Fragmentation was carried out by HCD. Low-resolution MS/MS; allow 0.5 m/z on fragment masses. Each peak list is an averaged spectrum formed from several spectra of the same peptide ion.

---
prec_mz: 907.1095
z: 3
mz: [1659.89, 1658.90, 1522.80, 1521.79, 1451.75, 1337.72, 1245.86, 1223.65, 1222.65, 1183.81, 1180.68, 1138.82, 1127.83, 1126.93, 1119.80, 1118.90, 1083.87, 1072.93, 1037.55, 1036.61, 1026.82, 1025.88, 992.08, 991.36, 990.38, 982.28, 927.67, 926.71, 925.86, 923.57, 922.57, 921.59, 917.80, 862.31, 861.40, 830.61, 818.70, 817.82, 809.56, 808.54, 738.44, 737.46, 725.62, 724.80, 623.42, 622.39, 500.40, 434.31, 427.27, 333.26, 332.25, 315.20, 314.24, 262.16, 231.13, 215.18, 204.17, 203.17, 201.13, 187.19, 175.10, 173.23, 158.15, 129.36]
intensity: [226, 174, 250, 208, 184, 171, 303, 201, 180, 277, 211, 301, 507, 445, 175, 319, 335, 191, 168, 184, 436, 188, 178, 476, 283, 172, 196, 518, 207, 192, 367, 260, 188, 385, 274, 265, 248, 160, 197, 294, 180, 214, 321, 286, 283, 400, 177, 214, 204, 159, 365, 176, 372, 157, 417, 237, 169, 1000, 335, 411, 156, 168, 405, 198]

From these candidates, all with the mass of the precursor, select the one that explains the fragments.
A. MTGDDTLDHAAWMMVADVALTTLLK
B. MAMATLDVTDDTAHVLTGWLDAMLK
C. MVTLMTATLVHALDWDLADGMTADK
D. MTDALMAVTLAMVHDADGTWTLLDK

Answer C: MVTLMTATLVHALDWDLADGMTADK. In terms of matched b and y ions, the counts are 2 for A, 4 for B, 17 for C and 4 for D.

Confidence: secure, 99%
Peak annotations: 203.17 = a2 | 231.13 = b2 | 622.39 = y6 | 314.24 = b3-H2O | 332.25 = b3 | 725.62 = y13++ | 808.54 = y8 | 921.59 = y9 | 737.46 = y7 | 434.31 = y4 | 1180.68 = b11-H2O | 1521.79 = y14 | 427.27 = b4-H2O | 809.56 = y8 isotope | 1072.93 = y20++ | 1036.61 = y10 | 1222.65 = y11 | 992.08 = b18++ | 1658.90 = y15 | 1337.72 = y12 | 262.16 = y2